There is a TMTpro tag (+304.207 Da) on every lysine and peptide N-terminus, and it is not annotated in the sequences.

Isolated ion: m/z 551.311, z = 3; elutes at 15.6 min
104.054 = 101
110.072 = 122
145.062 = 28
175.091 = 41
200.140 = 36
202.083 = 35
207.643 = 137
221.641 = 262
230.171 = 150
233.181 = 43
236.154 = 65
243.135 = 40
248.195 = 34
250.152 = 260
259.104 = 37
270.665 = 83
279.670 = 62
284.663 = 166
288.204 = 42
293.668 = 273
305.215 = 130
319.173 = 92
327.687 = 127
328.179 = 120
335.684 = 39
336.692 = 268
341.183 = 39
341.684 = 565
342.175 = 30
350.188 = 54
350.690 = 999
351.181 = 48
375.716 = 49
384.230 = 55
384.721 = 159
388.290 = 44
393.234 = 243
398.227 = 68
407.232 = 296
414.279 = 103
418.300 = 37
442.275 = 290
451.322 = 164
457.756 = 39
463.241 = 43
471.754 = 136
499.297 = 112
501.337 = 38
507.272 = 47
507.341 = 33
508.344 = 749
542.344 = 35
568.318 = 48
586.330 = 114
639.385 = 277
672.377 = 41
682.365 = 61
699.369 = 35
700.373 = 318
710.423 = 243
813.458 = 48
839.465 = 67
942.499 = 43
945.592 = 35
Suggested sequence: HGSNLEAMGK (99%)
PTMs: only the fixed ones | Formula: C58[13C]14H120N16[15N]4O21S | Matched intensity: 73% | Cleavages seen: 9 of 9 | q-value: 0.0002 | Neutral mass: 1650.911 Da
Interpreted peaks:
350.690	b4(2+)
508.344	y2
341.684	b4-H2O(2+)
700.373	b4
407.232	b5(2+)
442.275	b1
639.385	y3
293.668	b3(2+)
221.641	b1(2+)
250.152	b2(2+)
710.423	y4
284.663	b3-H2O(2+)
451.322	y1
471.754	b6(2+)
305.215	intact tag
110.072	Imm-H
586.330	b3
499.297	b2
414.279	a1
104.054	Imm-M
398.227	b5-H2O(2+)
839.465	y5
682.365	b4-H2O
813.458	b5
568.318	b3-H2O
507.272	b7(2+)
942.499	b6
463.241	b6-NH3(2+)
672.377	a4
243.135	int LE
259.104	int GSN
202.083	int SN
342.175	b4-NH3(2+)
145.062	int GS

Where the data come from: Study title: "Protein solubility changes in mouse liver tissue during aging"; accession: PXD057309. The sample material stems from Mus musculus. The sample: run type: fraction series; material: liver; fraction: 40. Protease used: trypsin. For these measurements the instrument was Orbitrap Exploris 480 and fragmentation was done by HCD.